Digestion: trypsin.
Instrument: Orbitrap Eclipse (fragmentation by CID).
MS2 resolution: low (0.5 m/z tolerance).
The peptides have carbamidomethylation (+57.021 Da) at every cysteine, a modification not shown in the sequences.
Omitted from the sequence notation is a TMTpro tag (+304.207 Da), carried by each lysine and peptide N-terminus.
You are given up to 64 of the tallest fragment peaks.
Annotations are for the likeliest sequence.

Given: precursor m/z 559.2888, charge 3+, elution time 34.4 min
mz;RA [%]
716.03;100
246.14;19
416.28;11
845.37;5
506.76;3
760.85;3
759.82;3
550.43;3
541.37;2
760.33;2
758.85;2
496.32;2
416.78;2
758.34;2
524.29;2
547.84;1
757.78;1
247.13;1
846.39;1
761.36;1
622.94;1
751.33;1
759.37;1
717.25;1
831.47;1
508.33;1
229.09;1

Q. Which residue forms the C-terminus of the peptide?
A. R, that is, arginine.

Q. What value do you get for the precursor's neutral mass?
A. With 1.00728 as the proton mass, (m/z − 1.00728) × 3 = 1674.845 Da.

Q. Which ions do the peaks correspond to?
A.
246.14  y2 +AR
845.37  y8
416.28  b5^2+
716.03  b11^2+
846.39  y8 isotope

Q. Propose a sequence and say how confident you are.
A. SARPDCPGVADAR [99%]

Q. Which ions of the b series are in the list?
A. b5 and b11.

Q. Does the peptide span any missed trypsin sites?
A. Missed cleavages: none.

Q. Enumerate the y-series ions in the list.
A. y2 and y8.

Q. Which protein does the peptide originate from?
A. Uncharacterized protein (KY5_0160c, A0A291Q100), residues 33 to 45.